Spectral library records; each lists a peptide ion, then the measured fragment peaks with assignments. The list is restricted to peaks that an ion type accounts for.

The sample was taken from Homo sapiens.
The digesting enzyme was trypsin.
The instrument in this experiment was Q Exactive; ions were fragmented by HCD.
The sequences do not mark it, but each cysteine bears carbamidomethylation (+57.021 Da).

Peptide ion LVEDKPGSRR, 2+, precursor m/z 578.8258
#1 '175.119','0.253' <y1>
#2 '185.165','0.211' <a2>
#3 '213.160','0.150' <b2>
#4 '342.201','0.079' <b3>
#5 '350.714','1.000' <y6++>
#6 '408.227','0.083' <y7++>
#7 '472.748','0.145' <y8++>
#8 '522.283','0.100' <y9++>
#9 '555.299','0.116' <y5-NH3>
#10 '569.818','0.145' <p-H2O++>
#11 '570.312','0.229' <p-NH3++>
#12 '572.325','0.251' <y5>
#13 '700.424','0.067' <y6>
#14 '927.467','0.063' <y8-NH3>
#15 '944.492','0.067' <y8>
#16 '982.530','0.085' <b9>
Confidence: almost certain

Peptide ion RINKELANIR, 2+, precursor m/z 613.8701
#1 '112.087','0.059' <Imm-R-NH3>
#2 '157.108','0.078' <y1-H2O>
#3 '175.119','0.360' <y1>
#4 '586.366','0.140' <y5>
#5 '604.862','0.062' <p-H2O++>
#6 '605.355','1.000' <p-NH3++>
#7 '641.372','0.080' <b5>
#8 '715.406','0.062' <y6>
#9 '922.507','0.047' <b8-NH3>
#10 '939.534','0.099' <b8>
#11 '957.544','0.110' <y8>
#12 '1024.621','0.132' <a9>
#13 '1052.619','0.082' <b9>
#14 '1070.630','0.127' <y9>
Confidence: almost certain